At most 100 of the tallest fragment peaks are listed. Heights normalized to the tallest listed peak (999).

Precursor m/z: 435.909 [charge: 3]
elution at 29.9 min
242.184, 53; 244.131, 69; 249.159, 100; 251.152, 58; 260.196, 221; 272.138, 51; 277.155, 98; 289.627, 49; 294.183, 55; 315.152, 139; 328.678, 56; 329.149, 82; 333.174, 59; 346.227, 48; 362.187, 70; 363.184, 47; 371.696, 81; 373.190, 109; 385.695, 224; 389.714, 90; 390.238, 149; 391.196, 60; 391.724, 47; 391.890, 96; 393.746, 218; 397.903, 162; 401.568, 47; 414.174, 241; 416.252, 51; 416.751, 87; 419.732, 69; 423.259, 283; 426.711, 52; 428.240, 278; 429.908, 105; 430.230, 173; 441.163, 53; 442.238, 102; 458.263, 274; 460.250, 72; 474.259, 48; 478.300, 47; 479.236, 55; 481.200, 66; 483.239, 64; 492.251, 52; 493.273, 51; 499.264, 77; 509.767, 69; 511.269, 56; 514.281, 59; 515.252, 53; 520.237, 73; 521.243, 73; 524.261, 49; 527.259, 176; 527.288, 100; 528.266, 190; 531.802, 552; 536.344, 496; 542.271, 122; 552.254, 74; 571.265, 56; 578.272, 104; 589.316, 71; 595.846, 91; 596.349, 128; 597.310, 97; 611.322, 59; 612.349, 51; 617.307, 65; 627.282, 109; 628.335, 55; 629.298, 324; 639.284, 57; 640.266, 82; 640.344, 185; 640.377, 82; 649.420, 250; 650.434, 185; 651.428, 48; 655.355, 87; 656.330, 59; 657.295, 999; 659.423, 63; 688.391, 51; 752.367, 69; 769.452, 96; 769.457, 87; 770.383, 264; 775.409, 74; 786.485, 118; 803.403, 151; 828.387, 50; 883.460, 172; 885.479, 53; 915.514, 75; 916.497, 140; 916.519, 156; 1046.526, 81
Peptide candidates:
- DKFEHLLYLK, almost certain, 99%
Elemental formula: C63H96N14O16
Cleavages seen: 8 of 9
Measured neutral mass: 1304.705 Da
Residues whose order the peaks leave open: L9-K10
Ion assignments: b5 (657.295), y8(2+) (531.802), y4 (536.344), a5 (629.298), y3 (423.259), y7(2+) (458.263), b6 (770.383), y5 (649.420), int FEH (414.174), b6(2+) (385.695), y2 (260.196), y6(2+) (393.746), int FEHL (527.259), prec-NH3(3+) (430.230), b7 (883.460), int LLY (390.238), y9(2+) 13C (596.349), int KFEH (542.271), y6 (786.485), b3-H2O (373.190), prec-H2O(3+) (429.908), b7(2+) (442.238), int LY-CO (249.159), int LY (277.155), y9(2+) (595.846), y6-NH3 (769.457), b5(2+) (329.149), b5-NH3 (640.266), b8 (1046.526), y7 (915.514), b4 (520.237), b2 (244.131), b6-H2O (752.367), b3 (391.196), b5-H2O (639.284), y2-H2O (242.184), b8-NH3(2+) (515.252), int EHLL (493.273)

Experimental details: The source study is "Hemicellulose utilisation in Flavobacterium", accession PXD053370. Taxon: Flavobacterium sp. F52. Sample details: material: whole cells; medium: minimal A medium with glucose. The proteins had been digested by trypsin. The instrument in this experiment was Orbitrap Fusion.